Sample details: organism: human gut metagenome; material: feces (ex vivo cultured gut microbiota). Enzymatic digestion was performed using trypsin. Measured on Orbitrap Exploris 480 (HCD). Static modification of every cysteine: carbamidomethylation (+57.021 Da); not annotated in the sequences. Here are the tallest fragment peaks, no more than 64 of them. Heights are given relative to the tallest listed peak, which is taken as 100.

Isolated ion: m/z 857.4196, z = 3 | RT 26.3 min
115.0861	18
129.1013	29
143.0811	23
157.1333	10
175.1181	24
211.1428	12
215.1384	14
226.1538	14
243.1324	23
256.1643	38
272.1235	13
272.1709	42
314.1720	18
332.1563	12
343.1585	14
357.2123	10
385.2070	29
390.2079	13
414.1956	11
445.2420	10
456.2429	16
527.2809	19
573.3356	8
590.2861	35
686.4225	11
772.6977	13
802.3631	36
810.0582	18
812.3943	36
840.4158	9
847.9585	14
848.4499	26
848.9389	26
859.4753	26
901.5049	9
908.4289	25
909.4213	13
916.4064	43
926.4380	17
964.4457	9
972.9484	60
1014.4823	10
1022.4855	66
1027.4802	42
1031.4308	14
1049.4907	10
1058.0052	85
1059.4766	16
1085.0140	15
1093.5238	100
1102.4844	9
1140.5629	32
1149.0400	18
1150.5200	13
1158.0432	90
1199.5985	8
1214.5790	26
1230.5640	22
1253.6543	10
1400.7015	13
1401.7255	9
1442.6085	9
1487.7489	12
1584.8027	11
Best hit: AAIEAAVETVRGGDKADNPDAESQR [99%]
PTMs: none
Monoisotopic mass: 2569.2368 Da
Precursor error: +0.1 ppm
Explained intensity: 63%
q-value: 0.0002
Stretches of unproven order: T9-D14, K15-A16, P19-D20, A21-E22, S23-Q24
Peak annotations: 115.0861 [a(2)]; 143.0811 [b(2)]; 175.1181 [y(1)]; 215.1384 [int. IE-CO]; 243.1324 [int. IE]; 256.1643 [b(3)]; 272.1235 [int. EAA]; 314.1720 [int. AIE]; 357.2123 [a(4)]; 385.2070 [b(4)]; 390.2079 [y(3)]; 456.2429 [b(5)]; 527.2809 [b(6)]; 590.2861 [y(5)]; 802.3631 [y(7)]; 810.0582 [y(23)³⁺]; 908.4289 [y(17)²⁺]; 916.4064 [y(8)]; 964.4457 [y(18)-NH3²⁺]; 972.9484 [y(18)²⁺]; 1022.4855 [y(19)²⁺]; 1031.4308 [y(9)]; 1049.4907 [y(20)-NH3²⁺]; 1058.0052 [y(20)²⁺]; 1085.0140 [y(21)-NH3²⁺]; 1093.5238 [y(21)²⁺]; 1149.0400 [y(22)-H2O²⁺]; 1158.0432 [y(22)²⁺]; 1214.5790 [y(23)²⁺]; 1230.5640 [y(11)]; 1442.6085 [y(14)-NH3]
Apparently also in the isolation window: KPSFLITNPGSNQGPR (2+), giving 226.1538 [b(2)]; 272.1709 [y(2)]; 573.3356 [b(5)]; 686.4225 [b(6)]; 812.3943 [y(8)]; 901.5049 [b(8)]; 926.4380 [y(9)]; 1027.4802 [y(10)]; 1140.5629 [y(11)]; 1253.6543 [y(12)]; 1487.7489 [y(14)]; 1584.8027 [y(15)]